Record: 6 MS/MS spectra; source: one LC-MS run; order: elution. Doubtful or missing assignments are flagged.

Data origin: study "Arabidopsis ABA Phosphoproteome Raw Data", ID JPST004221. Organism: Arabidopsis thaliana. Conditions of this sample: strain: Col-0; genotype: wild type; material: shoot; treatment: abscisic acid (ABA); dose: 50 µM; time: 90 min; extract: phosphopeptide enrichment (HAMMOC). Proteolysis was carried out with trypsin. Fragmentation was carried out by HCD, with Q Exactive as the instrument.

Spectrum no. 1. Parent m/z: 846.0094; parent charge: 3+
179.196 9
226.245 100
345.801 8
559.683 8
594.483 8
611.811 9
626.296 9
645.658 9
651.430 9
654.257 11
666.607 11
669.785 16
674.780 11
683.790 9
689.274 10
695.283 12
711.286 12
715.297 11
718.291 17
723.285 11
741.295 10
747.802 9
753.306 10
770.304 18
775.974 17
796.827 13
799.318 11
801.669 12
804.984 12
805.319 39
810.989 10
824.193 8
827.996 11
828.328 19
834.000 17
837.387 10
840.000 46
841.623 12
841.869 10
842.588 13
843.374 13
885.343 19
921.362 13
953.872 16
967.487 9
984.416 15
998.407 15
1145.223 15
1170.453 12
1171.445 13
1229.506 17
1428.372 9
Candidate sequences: unknown
Precursor neutral mass: 2535.006 Da

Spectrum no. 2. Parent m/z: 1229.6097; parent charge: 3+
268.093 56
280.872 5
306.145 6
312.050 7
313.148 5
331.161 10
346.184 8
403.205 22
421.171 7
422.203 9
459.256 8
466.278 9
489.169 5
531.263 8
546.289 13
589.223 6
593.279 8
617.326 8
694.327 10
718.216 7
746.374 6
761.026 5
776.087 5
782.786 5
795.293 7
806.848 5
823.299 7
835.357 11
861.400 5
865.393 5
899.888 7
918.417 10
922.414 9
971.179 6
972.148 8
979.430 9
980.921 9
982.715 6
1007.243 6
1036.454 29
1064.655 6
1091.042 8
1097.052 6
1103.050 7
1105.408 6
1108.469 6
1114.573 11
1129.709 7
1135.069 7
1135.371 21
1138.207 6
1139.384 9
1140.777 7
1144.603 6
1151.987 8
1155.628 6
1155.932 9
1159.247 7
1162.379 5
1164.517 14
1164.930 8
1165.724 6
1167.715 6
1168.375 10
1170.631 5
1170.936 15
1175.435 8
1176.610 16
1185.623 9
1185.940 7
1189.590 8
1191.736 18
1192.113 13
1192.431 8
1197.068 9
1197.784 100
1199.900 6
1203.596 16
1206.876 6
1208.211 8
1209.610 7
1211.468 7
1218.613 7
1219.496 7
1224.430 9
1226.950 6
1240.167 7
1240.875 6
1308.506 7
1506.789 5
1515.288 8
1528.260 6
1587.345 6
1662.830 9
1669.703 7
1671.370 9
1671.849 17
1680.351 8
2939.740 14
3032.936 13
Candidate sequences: no peptide assigned
Precursor neutral mass: 3685.807 Da

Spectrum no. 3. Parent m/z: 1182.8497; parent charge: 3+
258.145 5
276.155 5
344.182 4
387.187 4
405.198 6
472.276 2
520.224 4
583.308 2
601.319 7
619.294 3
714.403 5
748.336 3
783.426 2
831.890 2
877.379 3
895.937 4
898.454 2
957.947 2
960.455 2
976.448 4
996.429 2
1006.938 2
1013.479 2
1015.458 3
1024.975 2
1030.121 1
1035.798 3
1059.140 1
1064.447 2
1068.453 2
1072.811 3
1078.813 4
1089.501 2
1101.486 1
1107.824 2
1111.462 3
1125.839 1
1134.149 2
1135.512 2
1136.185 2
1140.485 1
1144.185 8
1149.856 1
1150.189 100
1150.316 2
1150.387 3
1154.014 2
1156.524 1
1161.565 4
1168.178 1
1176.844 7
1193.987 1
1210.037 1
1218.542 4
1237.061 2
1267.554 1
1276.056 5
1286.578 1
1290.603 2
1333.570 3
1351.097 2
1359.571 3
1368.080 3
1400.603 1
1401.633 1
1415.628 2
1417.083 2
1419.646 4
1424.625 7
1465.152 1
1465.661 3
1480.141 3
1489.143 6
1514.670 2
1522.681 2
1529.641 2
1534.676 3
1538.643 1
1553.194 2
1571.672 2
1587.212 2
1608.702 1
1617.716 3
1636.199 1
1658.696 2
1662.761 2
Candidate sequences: no reliable match
Precursor neutral mass: 3545.527 Da

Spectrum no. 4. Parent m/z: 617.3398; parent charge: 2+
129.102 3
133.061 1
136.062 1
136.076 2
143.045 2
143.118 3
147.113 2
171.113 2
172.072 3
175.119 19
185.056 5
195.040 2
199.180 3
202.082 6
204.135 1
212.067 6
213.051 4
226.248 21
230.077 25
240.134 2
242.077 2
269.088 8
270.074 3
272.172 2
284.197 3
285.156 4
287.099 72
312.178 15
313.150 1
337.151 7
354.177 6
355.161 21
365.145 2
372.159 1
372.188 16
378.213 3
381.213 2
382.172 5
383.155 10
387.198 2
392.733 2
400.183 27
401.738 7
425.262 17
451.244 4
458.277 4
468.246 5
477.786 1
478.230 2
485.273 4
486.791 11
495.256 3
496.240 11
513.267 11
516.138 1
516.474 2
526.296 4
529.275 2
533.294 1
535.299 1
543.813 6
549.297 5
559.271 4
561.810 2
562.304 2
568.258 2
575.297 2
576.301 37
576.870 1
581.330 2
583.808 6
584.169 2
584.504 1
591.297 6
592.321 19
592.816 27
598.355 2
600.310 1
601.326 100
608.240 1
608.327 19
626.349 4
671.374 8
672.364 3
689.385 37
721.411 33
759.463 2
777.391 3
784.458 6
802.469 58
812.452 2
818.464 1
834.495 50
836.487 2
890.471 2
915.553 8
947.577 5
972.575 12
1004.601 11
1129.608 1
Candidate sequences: unidentified
Precursor neutral mass: 1232.665 Da

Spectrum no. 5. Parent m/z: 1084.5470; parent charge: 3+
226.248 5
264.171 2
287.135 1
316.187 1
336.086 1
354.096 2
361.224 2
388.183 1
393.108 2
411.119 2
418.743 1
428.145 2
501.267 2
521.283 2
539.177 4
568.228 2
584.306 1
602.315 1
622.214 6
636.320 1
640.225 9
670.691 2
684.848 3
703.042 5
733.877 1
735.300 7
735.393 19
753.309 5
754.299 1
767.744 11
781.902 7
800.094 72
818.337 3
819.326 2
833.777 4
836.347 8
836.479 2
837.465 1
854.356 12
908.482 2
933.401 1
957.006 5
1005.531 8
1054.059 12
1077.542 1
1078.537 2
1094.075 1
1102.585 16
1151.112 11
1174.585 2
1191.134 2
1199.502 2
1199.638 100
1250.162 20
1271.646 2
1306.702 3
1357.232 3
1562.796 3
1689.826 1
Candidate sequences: unidentified
Precursor neutral mass: 3250.619 Da

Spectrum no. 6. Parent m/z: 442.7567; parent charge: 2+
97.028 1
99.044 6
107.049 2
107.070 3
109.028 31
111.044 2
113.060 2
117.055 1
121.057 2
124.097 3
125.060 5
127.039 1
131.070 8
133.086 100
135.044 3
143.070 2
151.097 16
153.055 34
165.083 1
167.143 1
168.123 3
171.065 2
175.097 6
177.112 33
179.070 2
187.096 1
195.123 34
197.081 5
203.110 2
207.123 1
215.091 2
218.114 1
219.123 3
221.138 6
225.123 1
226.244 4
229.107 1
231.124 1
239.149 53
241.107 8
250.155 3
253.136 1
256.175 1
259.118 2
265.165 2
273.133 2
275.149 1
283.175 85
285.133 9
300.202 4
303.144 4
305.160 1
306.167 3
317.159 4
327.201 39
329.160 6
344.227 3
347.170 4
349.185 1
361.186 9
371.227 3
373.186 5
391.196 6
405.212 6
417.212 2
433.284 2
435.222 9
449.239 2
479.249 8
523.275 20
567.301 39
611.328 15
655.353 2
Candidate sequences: unknown
Precursor neutral mass: 883.499 Da